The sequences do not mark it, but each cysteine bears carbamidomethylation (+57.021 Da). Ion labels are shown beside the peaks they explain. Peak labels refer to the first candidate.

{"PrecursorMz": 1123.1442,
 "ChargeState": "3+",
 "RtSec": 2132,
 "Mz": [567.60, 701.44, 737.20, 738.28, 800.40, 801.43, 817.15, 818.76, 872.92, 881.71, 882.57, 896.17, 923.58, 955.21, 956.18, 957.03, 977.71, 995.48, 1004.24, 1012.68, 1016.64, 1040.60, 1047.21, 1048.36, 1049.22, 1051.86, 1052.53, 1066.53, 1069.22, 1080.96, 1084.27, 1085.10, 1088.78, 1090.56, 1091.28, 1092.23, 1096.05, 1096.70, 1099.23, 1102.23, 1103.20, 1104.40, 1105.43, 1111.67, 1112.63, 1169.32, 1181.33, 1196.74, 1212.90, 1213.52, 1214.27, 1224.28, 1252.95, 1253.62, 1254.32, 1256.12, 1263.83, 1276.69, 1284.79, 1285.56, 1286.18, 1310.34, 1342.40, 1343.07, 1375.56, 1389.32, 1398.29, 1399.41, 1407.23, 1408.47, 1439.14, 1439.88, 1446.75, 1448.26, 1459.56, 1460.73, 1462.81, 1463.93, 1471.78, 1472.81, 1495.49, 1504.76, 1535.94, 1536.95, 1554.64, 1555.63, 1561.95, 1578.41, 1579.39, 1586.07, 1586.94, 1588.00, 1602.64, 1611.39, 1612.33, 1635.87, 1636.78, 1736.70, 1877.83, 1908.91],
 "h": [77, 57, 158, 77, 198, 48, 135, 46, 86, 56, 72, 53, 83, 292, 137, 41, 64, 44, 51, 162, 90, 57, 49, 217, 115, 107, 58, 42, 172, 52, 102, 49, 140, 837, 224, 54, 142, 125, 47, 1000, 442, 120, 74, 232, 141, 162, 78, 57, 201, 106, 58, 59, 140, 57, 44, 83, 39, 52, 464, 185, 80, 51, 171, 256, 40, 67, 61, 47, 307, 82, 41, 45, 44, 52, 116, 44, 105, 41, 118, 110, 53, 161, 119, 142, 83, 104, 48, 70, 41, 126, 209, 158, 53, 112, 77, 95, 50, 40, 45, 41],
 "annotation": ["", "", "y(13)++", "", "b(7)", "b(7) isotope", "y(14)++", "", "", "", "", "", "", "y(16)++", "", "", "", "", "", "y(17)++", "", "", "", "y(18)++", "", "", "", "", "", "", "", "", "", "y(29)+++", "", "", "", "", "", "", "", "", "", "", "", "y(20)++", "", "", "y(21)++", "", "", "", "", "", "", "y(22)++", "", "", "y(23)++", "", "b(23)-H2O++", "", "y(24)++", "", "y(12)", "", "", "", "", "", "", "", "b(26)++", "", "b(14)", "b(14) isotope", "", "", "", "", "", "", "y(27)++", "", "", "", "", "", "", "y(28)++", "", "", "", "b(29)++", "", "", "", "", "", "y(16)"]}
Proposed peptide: VPTEEEDGSSLEADM(ox)ECPNQRPTESSDVDK
Confidence: almost certain
Could also be: -
Mods: oxidation on M15 | Formula: C133H211N37O61S2 | Theoretical neutral mass: 3366.3988 Da | Intensity explained: 32% | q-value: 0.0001 | From protein: Heat shock protein 105 kDa (Hsph1, Q61699) | Protein positions: 501-530 | Species: Mus musculus | Residues whose order the peaks leave open: L11-E12, M15-E16, N19-S26, D27-D29

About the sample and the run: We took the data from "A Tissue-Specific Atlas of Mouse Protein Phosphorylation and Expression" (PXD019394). The sample originates from Mus musculus. Sample conditions: run type: fraction series; material: brain; extract: whole proteome, in-gel tryptic digest; fraction: 5. Proteins were cut into peptides with trypsin. Measured on LTQ Orbitrap (CID). Fragment m/z values are accurate only to about 0.5.